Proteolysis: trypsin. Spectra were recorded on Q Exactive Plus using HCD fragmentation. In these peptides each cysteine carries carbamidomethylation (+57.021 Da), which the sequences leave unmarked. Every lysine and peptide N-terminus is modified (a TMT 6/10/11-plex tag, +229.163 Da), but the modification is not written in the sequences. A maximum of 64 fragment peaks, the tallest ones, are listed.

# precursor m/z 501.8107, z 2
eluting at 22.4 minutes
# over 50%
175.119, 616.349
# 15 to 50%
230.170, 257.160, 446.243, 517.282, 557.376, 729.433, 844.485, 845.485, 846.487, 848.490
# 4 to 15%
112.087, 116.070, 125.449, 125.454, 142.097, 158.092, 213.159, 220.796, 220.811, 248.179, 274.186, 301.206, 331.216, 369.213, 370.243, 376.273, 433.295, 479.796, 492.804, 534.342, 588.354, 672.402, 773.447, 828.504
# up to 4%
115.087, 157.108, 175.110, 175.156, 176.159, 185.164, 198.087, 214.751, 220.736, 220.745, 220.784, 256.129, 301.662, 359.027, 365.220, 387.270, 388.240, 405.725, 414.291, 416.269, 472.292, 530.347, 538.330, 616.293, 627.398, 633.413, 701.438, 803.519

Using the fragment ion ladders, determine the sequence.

The precursor at m/z 501.8107, charge 2+, has a neutral mass of 1001.607 Da.

y ladder (C-terminus first), start = water + proton (19.018):
y1 175.119: +156.101 = R
y2 274.186: +99.067 = V
y3 387.270: +113.084 = L/I
y5 557.376: +170.106 = a mass that would fit A + V, or G + L/I
y6 672.402: +115.026 = D
Final y -> MH+: 330.21 = T with the terminal +229.16

We read the b series from the N-terminus, starting from a proton (1.007):
b1 331.216: +330.209 = T with the terminal +229.16
b2 446.243: +115.027 = D
b3 517.282: +71.039 = A
b4 616.349: +99.067 = V
b5 729.433: +113.084 = L/I
b6 828.504: +99.071 = V
End of the b ladder to MH+ - H2O: 156.10 = R

Calculated mass 1001.607 Da; matched peptide TDAVLVR. Telling L from I takes more than these masses.

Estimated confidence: confident, 99%
Assignments: imm. R-NH3 at 112.087; y1-H2O at 157.108; y1-NH3 at 158.092; y1 at 175.119; int(VL-CO) at 185.164; int(VL) at 213.159; intact tag at 230.170; y2-NH3 at 257.160; y2 at 274.186; b1 at 331.216; y3-NH3 at 370.243; y3 at 387.270; b2 at 446.243; prec-H2O++ at 492.804; b3 at 517.282; y5 at 557.376; a4 at 588.354; b4 at 616.349; y6 at 672.402; a5 at 701.438; b5 at 729.433; b6 at 828.504